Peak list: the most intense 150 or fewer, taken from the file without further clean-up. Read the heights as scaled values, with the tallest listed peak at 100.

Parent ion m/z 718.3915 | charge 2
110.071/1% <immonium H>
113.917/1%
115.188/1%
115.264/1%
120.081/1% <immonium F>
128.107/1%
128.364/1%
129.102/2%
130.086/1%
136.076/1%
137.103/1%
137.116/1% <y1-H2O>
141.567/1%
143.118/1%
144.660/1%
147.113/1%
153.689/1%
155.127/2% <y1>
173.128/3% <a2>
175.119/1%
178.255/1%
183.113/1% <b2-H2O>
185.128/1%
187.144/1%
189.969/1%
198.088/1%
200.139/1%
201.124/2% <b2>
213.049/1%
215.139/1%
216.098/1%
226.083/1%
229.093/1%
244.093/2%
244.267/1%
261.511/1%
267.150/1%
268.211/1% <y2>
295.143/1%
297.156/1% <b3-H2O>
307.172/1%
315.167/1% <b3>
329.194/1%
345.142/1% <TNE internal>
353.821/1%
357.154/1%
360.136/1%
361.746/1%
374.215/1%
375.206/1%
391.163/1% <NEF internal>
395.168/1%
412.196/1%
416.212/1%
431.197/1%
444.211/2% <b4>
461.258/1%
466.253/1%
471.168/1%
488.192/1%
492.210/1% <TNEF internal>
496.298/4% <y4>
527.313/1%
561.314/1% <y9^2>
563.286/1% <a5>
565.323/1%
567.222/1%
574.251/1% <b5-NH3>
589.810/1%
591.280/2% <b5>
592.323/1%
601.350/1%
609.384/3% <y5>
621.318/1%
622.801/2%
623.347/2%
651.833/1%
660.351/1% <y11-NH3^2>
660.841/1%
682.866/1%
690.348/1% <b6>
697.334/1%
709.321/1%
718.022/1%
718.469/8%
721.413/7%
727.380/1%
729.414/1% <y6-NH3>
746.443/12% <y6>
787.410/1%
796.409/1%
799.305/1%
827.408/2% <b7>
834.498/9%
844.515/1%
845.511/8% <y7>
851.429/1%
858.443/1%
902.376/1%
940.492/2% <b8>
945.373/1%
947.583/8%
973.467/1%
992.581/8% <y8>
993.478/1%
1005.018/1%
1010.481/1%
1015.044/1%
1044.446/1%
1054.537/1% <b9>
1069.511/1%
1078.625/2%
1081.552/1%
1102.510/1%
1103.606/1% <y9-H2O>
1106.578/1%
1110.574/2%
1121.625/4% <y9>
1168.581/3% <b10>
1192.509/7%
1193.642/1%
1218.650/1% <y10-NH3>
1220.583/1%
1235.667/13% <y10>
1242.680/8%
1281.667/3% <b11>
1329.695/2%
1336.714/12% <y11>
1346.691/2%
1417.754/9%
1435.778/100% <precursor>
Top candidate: VTNEFVHINNLK(+8) 0.99
Modified residues: a heavy SILAC label on K12; Bonds covered: 11 of 11; Protein match: Serine/threonine-protein phosphatase 6 catalytic subunit (PPP6C, O00743); Residues: 220-231; Species: Homo sapiens; Measured neutral mass: 1434.768 Da

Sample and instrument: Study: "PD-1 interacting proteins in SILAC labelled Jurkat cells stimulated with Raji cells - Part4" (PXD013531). Taxon: Homo sapiens. The sample: strain: Jurkat T cells with heavy-labelled Raji B cells; material: PD-1-OST affinity-purified complexes from cell lysate; extract: Strep-Tactin affinity purification. The digesting enzyme was trypsin. The peptides were measured on Orbitrap Fusion Lumos. Peaks come from MaxQuant's processed lists, in which most multiply charged fragments are given as 1+.